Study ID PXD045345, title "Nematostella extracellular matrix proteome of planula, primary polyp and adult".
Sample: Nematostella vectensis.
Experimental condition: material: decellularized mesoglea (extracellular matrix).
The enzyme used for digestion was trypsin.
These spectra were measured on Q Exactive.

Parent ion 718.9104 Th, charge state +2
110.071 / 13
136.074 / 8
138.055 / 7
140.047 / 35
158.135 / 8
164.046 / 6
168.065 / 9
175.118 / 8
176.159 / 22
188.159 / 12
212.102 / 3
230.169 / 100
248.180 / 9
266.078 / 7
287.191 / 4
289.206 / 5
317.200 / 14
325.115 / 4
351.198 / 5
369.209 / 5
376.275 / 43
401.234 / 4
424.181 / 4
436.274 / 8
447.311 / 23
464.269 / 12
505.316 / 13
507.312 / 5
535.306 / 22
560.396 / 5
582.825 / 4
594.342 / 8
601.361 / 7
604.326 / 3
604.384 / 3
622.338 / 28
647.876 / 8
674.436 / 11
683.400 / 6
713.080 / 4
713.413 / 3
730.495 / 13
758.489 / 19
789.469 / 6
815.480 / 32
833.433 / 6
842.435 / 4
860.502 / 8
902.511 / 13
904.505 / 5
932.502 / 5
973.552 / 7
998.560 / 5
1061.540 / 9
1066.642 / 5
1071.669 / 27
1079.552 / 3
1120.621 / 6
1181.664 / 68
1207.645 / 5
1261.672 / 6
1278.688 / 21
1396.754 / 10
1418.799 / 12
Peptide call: [+229.1629]-SFASPNVEK[+229.1629] (99%)
Precursor error: -1.0 ppm
Intensity explained: 43%
Protein match: Uncharacterized protein (NEMVEDRAFT_v1g207973, A7S7G4)
Order taken from the database: P5-N6
Fragment assignments: {"230.169": "cleaved tag", "376.275": "y1", "815.480": "y5", "622.338": "b4", "535.306": "b3", "317.200": "b1", "505.316": "y2", "902.511": "y6", "464.269": "b2", "1061.540": "b8", "436.274": "a2", "594.342": "a4", "973.552": "y7", "1120.621": "y8", "833.433": "b6", "289.206": "a1", "932.502": "b7", "904.505": "a7", "507.312": "a3", "604.326": "b4-H2O", "604.384": "y3"}